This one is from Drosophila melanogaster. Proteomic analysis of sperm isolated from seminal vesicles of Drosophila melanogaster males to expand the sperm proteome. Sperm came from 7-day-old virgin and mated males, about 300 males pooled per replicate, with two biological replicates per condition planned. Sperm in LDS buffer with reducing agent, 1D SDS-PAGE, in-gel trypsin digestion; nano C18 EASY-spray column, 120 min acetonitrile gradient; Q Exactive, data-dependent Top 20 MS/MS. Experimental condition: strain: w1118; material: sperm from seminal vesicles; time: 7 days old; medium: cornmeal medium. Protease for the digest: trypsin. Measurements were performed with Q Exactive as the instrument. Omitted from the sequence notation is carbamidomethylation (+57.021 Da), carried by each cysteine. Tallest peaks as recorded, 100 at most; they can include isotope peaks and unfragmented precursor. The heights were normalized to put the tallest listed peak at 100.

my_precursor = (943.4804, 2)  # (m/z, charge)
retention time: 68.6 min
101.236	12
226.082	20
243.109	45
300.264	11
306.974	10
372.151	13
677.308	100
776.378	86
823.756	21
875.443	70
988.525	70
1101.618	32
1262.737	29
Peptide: NQEADNLIIVVGTENEK
Confidence in the match: probable
Next best: none
PTMs: none
Formula: C79H132N22O31
Monoisotopic mass: 1884.9429 Da
Intensity explained: 84%
Backbone bonds with an ion: 7 of 16
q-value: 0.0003
Protein: Male fertility factor kl5 (kl-5, Q5LJN5)
Species: Drosophila melanogaster
Stretches of unproven order: N1-Q2, A4-L7, G12-K17
Explained peaks:
677.308  y6
776.378  y7
988.525  y9
875.443  y8
243.109  b2
1101.618  y10
226.082  b2-NH3
372.151  b3